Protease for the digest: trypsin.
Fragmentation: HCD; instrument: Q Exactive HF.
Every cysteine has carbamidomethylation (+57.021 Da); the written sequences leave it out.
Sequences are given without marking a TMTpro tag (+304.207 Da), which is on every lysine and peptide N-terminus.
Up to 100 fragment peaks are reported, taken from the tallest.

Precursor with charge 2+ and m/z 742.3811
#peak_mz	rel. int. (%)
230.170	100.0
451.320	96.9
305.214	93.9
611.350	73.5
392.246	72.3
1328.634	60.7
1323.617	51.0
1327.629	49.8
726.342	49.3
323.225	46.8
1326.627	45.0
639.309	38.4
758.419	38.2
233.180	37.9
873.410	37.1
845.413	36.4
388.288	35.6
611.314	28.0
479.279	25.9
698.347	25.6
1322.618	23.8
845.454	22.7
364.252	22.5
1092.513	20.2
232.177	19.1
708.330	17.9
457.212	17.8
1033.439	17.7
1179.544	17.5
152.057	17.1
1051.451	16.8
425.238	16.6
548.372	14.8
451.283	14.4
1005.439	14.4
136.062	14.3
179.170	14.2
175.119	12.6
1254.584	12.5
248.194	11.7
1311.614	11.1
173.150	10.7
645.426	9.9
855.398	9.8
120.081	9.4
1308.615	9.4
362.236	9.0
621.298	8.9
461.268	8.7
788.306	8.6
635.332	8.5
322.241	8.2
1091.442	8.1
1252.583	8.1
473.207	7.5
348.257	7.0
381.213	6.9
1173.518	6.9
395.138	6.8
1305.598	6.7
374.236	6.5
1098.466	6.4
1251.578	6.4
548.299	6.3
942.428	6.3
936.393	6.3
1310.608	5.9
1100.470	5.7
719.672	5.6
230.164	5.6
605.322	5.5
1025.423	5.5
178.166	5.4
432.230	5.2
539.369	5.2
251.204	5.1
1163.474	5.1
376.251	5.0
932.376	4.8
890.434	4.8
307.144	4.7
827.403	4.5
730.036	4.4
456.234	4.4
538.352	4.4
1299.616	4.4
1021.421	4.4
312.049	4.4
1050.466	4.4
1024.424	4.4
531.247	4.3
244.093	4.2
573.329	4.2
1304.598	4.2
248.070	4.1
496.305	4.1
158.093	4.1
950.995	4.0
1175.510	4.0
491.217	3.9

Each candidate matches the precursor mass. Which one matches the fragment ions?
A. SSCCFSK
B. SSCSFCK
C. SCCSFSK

B: SSCSFCK.

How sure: 99%
Fragment assignments: 120.081 (Imm-F) | 305.214 (whole tag) | 364.252 (a1) | 392.246 (b1) | 395.138 (int CSF) | 451.283 (a2) | 451.320 (y1) | 461.268 (b2-H2O) | 479.279 (b2) | 611.314 (a3) | 611.350 (y2) | 621.298 (b3-H2O) | 639.309 (b3) | 698.347 (a4) | 708.330 (b4-H2O) | 726.342 (b4) | 758.419 (y3) | 845.413 (a5) | 845.454 (y4) | 855.398 (b5-H2O) | 873.410 (b5) | 1005.439 (a6) | 1033.439 (b6) | 1092.513 (y6)